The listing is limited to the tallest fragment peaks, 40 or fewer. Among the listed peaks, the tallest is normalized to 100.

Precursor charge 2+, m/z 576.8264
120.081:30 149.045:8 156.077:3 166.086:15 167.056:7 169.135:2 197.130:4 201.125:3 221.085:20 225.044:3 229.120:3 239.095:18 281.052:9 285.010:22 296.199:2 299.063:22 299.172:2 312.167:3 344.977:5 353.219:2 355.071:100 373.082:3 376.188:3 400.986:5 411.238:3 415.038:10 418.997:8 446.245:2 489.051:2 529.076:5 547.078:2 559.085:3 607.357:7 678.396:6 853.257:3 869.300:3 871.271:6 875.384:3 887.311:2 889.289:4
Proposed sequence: LDFVAPVVGVH
Confidence: probable
PTMs: none
Molecular formula: C55H85N13O14
Calculated mass: 1151.6339 Da
Error: +3.8 ppm
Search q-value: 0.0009
Protein match: Activating signal cointegrator 1 complex subunit 3 (snrnp200, B0S754)
Protein positions: 2088-2098
Organism: Danio rerio
Neutral mass: 1151.638 Da
Ions assigned:
120.08 → immonium F
156.08 → y1
201.13 → a2
229.12 → b2
312.17 → y3
376.19 → b3
411.24 → y4
607.36 → y6
678.40 → y7

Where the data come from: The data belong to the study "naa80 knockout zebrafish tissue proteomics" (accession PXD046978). The sample was sourced from Danio rerio. The sample: material: gut; genotype: wild type. Digest: trypsin. The peptide ions were fragmented by HCD; the mass spectrometer was Orbitrap Exploris 480.